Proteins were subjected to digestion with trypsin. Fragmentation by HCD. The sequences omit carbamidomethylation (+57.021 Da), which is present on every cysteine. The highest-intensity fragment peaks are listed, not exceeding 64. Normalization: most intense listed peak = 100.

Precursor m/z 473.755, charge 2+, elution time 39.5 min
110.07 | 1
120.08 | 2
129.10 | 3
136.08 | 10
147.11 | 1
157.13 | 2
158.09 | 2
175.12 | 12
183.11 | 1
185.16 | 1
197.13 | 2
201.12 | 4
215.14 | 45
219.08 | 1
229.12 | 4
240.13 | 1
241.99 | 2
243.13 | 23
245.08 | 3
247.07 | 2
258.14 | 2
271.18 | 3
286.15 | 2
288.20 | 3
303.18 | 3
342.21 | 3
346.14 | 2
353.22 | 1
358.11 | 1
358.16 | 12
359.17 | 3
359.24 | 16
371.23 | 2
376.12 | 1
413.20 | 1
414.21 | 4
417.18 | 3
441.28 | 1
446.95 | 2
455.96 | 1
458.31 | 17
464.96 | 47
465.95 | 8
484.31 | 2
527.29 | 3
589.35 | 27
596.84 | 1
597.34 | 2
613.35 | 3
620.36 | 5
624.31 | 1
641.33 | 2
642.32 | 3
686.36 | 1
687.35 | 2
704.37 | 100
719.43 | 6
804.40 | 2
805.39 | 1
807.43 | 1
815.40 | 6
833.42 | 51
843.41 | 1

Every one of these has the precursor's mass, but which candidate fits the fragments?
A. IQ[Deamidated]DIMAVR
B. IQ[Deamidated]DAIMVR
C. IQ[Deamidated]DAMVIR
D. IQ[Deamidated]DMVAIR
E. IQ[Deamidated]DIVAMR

D = IQ[Deamidated]DMVAIR. Matches among the b and y ions: 6 for A, 6 for B, 7 for C, 9 for D and 6 for E.

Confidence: 99%
Ion assignments: y1 = 175.12; y2 = 288.20; y3 = 359.24; y4 = 458.31; y5 = 589.35; y6 = 704.37; y7 = 833.42; b2 = 243.13; b3 = 358.16; y1-NH3 = 158.09; y2-NH3 = 271.18; y3-NH3 = 342.21; y4-NH3 = 441.28; y6-H2O = 686.36; y6-NH3 = 687.35; y7-H2O = 815.40; a2 = 215.14; int DM-CO = 219.08; int Q[Deamidated]D = 245.08; int DM = 247.07; int DMV = 346.14; int Q[Deamidated]DM = 376.12; int DMVA = 417.18